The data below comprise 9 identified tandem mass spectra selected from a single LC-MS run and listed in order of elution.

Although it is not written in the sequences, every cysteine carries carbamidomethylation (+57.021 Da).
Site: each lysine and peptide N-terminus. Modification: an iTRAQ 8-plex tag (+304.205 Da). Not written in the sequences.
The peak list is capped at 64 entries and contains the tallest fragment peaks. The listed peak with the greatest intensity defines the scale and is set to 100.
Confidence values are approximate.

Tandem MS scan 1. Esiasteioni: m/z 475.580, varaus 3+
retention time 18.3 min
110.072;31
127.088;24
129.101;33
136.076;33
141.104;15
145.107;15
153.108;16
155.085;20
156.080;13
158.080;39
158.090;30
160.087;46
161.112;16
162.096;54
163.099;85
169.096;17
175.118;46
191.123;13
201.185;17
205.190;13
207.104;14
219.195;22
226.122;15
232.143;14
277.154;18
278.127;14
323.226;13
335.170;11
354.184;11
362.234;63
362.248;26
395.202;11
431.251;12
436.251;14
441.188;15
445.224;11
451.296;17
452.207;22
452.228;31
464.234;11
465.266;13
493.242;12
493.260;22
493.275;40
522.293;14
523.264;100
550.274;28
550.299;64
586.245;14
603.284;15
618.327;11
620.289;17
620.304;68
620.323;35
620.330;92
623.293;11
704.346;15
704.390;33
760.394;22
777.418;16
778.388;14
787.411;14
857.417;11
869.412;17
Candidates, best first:
* GMGPGTPAGYGR (prob. 99%)
Annotation: 523.264 -> y5; 550.299 -> b3; 362.234 -> b1; 175.118 -> y1; 493.275 -> b2; 620.323 -> y6; 136.076 -> imm. Y; 452.228 -> y4; 158.090 -> y1-NH3; 704.346 -> y7-NH3; 226.122 -> PAG internal; 603.284 -> y6-NH3; 522.293 -> a3; 778.388 -> y8; 787.411 -> b6-H2O; 232.143 -> y2; 395.202 -> y3; 857.417 -> y9-H2O

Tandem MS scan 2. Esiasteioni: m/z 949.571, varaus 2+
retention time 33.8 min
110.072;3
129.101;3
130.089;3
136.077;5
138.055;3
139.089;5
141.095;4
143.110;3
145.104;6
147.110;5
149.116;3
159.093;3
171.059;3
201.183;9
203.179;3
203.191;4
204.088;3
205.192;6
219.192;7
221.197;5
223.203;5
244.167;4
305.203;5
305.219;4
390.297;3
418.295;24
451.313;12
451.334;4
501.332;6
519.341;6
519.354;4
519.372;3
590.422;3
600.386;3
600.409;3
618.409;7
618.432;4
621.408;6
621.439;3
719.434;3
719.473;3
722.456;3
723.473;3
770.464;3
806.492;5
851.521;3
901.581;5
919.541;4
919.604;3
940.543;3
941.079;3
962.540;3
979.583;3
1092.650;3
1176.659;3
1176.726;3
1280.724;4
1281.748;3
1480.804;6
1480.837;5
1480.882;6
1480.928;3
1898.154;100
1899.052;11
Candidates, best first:
* LTVTSLQETGLK (prob. 99%)
Annotation: 418.295 -> b1; 451.313 -> y1; 618.409 -> b3; 501.332 -> b2-H2O; 621.408 -> y3; 519.341 -> b2; 806.492 -> b5; 1480.837 -> y11; 901.581 -> b6-H2O; 1280.724 -> y9; 979.583 -> y6; 1092.650 -> y7; 390.297 -> a1; 600.409 -> b3-H2O; 1176.659 -> b8; 719.473 -> b4; 722.456 -> y4; 941.079 -> precursor-NH3^2; 962.540 -> y6-NH3; 851.521 -> y5; 590.422 -> a3

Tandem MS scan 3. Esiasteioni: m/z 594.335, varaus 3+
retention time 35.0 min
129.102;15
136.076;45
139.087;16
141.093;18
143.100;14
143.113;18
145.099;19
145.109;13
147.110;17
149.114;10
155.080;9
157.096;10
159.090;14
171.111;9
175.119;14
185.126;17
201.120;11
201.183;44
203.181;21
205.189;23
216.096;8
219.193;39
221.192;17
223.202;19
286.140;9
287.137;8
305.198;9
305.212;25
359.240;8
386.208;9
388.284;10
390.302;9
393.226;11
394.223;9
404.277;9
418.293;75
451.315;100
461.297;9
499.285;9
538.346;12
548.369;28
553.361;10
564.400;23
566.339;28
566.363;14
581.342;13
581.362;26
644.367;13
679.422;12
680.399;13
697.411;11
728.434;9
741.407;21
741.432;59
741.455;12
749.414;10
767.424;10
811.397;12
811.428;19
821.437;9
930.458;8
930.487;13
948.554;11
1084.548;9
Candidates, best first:
* LYFSDATLDK (prob. 99%)
Annotation: 451.315 -> y1; 418.293 -> b1; 136.076 -> imm. Y; 566.339 -> y2; 581.362 -> b2; 305.212 -> whole tag; 930.487 -> b5; 679.422 -> y3; 553.361 -> a2; 1084.548 -> b7-H2O; 728.434 -> b3; 390.302 -> a1

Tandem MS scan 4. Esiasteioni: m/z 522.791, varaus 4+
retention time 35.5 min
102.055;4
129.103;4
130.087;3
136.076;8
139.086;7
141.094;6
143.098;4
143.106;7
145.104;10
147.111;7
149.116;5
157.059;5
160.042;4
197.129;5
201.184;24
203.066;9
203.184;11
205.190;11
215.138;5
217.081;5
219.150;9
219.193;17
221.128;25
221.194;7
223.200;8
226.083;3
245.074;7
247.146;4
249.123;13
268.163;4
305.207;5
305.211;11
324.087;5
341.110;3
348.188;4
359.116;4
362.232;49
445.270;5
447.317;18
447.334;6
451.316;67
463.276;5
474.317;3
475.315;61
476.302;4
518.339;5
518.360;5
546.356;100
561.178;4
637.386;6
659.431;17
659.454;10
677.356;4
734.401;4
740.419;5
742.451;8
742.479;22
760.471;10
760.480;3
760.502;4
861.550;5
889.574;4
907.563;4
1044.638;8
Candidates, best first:
* GLAITFVSDENDAK (prob. 99%)
Annotation: 546.356 -> b3; 451.316 -> y1; 475.315 -> b2; 362.232 -> b1; 221.128 -> TF-CO internal; 742.479 -> b5-H2O; 447.317 -> a2; 659.431 -> b4; 249.123 -> TF internal; 305.211 -> whole tag; 203.066 -> SD internal; 245.074 -> DE internal; 637.386 -> y3; 518.360 -> a3; 197.129 -> IT-H2O internal; 215.138 -> IT internal; 217.081 -> DE-CO internal; 359.116 -> DEN internal; 907.563 -> b6; 102.055 -> imm. E; 348.188 -> TFV internal; 734.401 -> y4-NH3; 760.480 -> b5; 341.110 -> DEN-H2O internal

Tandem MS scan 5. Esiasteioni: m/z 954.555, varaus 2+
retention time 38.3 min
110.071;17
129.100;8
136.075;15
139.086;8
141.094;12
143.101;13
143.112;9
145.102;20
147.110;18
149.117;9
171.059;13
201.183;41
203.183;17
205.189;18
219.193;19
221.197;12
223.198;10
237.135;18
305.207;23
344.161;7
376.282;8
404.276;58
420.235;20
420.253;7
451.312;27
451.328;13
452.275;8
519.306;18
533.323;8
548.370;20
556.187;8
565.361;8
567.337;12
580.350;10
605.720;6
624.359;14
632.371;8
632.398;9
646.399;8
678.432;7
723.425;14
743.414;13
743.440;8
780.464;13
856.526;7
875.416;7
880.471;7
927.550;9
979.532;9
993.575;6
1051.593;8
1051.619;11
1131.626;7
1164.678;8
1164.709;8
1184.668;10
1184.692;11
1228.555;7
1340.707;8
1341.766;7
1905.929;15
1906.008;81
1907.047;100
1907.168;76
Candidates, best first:
* VDLPSVNLSMPK (prob. 85%)
Annotation: 404.276 -> b1; 451.312 -> y1; 548.370 -> y2; 519.306 -> b2; 632.398 -> b3; 376.282 -> a1; 993.575 -> y6

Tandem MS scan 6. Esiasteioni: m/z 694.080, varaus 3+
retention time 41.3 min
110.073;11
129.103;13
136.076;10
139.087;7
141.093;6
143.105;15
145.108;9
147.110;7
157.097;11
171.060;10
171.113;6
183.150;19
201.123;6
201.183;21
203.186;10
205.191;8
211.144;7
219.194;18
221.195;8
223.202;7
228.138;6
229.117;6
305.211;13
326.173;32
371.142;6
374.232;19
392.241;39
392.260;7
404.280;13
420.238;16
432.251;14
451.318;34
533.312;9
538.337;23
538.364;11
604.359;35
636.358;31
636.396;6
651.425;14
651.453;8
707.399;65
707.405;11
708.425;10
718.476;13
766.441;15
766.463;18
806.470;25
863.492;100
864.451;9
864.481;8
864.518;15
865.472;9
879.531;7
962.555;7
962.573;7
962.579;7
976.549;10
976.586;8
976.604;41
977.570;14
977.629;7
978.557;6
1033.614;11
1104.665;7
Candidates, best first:
* SPFAVGVAAPLDLSK (prob. 99%)
Annotation: 863.492 -> b6; 976.604 -> y6; 392.241 -> b1; 451.318 -> y1; 326.173 -> PLD internal; 636.358 -> b3; 806.470 -> b5; 766.463 -> y4; 651.425 -> y3; 305.211 -> whole tag; 707.405 -> b4; 1033.614 -> b8; 879.531 -> y5; 962.555 -> b7

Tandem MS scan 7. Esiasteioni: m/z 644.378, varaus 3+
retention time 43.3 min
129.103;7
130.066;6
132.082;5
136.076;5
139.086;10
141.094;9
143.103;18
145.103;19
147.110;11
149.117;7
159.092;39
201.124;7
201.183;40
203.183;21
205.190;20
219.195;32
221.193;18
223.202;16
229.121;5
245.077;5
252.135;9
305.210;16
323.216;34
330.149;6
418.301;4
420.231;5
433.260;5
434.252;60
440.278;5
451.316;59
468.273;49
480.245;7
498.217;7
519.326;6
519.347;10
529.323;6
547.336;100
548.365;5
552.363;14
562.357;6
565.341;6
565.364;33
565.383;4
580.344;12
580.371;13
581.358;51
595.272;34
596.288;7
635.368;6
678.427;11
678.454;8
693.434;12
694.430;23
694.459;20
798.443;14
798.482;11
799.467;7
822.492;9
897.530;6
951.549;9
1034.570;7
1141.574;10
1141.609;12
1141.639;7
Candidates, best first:
* YLLQETWLEK (prob. 90%)
Annotation: 451.316 -> y1; 581.358 -> b2; 468.273 -> b1; 159.092 -> imm. W; 305.210 -> whole tag; 580.371 -> y2; 693.434 -> y3; 822.492 -> b4; 951.549 -> b5; 1034.570 -> b6-H2O; 562.357 -> y2-H2O; 136.076 -> imm. Y; 440.278 -> a1

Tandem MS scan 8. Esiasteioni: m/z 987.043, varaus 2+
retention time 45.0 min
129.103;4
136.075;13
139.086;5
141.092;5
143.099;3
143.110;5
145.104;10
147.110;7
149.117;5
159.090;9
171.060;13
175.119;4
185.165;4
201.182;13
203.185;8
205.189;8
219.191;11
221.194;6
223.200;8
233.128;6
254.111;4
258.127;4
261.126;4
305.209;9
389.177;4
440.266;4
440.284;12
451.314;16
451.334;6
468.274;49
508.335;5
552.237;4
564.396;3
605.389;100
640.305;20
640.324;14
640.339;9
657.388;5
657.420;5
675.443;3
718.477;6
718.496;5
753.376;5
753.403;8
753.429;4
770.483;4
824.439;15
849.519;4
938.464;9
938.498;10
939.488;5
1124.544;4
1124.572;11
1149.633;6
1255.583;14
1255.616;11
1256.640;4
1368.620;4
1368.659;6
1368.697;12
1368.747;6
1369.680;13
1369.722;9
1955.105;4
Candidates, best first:
* YGDLANWMIPGK (prob. 99%)
Annotation: 605.389 -> y3; 468.274 -> b1; 451.314 -> y1; 824.439 -> b5; 640.324 -> b3; 136.075 -> imm. Y; 440.284 -> a1; 1368.697 -> b9; 1124.572 -> b7; 1255.616 -> b8; 938.498 -> b6; 305.209 -> whole tag; 159.090 -> imm. W; 753.403 -> b4; 718.477 -> y4; 1149.633 -> y7; 508.335 -> y2; 849.519 -> y5

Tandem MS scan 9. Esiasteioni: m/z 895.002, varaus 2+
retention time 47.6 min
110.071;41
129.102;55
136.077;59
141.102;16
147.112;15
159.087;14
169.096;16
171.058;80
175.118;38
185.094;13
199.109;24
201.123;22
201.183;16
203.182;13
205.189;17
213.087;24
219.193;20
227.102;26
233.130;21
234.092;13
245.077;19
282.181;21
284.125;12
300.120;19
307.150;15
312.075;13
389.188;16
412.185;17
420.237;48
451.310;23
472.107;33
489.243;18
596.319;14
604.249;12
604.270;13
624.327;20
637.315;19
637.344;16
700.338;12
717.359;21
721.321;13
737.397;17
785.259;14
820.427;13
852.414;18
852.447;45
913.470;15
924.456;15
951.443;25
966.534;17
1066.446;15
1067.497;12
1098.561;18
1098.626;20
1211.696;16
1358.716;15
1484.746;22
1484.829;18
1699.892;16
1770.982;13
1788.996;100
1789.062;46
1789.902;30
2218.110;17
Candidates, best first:
* DGFIDLMELK (prob. 90%)
Annotation: 1788.996 -> precursor; 420.237 -> b1; 852.447 -> b5; 451.310 -> y1; 624.327 -> b3

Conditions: The sample is from Felis catus. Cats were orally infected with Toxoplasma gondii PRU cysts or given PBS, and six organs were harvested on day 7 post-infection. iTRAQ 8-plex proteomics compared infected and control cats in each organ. Conditions of this sample: time: 7 days post-infection. The peptides come from proteins digested with trypsin. Recorded on TripleTOF 5600.